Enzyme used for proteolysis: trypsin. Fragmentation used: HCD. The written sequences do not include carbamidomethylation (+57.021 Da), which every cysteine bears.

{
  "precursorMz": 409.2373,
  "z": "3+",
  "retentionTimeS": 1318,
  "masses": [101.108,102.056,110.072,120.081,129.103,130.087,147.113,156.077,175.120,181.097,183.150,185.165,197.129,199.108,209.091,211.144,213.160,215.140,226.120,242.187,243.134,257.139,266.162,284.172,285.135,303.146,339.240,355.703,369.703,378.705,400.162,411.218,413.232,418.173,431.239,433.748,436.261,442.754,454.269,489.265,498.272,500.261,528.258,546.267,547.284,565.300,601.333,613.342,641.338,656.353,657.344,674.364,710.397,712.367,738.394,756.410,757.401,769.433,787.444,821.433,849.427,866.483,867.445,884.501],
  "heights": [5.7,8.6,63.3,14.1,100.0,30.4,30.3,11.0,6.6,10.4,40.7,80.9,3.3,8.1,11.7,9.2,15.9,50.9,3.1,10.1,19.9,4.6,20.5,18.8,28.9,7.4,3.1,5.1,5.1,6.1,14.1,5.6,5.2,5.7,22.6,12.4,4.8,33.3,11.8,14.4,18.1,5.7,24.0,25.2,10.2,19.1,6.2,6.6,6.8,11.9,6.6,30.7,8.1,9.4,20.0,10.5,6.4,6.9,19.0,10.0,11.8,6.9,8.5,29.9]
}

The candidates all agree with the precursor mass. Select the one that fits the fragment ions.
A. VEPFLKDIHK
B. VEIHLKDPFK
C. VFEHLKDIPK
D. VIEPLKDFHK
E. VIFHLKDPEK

D, sequence VIEPLKDFHK. Count of matched b and y ions: 2 for A, 3 for B, 1 for C, 9 for D and 4 for E.

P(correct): 0.99
What each peak is: {"y1-H2O+": 129.103, "a2+": 185.165, "Imm-H": 110.072, "int(IE-CO)": 215.140, "int(PL-CO)": 183.150, "y7++": 442.754, "y5+": 674.364, "y1-NH3+": 130.087, "y1+": 147.113, "y7+": 884.501, "int(FH)": 285.135, "y4+": 546.267, "y4-H2O+": 528.258, "y3+": 431.239, "y2-H2O+": 266.162, "int(PLKDFH)": 738.394, "int(IE)": 243.134, "y6+": 787.444, "y2+": 284.172, "y8-H2O++": 498.272, "b2+": 213.160, "int(DFH)": 400.162, "Imm-F": 120.081, "y7-H2O++": 433.748, "y5-H2O+": 656.353, "int(PLKD)": 454.269, "int(LK)": 242.187, "int(PL)": 211.144, "Imm-E": 102.056, "y7-H2O+": 866.483, "y6-H2O+": 769.433, "int(PLKDF)": 601.333, "Imm-K": 101.108, "y3-H2O+": 413.232, "int(FH-CO)": 257.139, "int(PLK)": 339.240}